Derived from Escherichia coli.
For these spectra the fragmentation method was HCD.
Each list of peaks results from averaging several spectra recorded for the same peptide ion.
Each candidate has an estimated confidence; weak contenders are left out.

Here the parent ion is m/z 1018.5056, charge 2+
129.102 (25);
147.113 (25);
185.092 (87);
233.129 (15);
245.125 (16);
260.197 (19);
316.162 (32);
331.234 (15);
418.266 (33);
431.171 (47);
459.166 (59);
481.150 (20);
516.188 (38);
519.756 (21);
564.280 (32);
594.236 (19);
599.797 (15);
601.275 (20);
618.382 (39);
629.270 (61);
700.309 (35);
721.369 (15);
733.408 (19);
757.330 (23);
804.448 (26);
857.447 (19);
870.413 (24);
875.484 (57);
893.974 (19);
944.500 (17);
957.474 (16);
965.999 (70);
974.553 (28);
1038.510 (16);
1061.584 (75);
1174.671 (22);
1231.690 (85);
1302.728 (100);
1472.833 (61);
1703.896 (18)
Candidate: (+100.02)-TMAC(+57.02)GIAGLSVAADSLSAIK
Probability: 99%
Other possibilities: none
Modified residues: succinylation on the N-terminus and carbamidomethylation on C4 | Formula: C85H146N22O31S2 | Calculated mass: 2034.9966 Da | Protein match: Formate acetyltransferase 1 (pflB, P09373)
Ions assigned:
y14 1302.728
y13 1231.690
y11 1061.584
y16 1472.833
y9 875.484
y6 618.382
y4 418.266
y10 974.553
y8 804.448
y1 147.113
y1-18 129.102
y12 1174.671
y2 260.197
y7 733.408
y18 1703.896
y3 331.234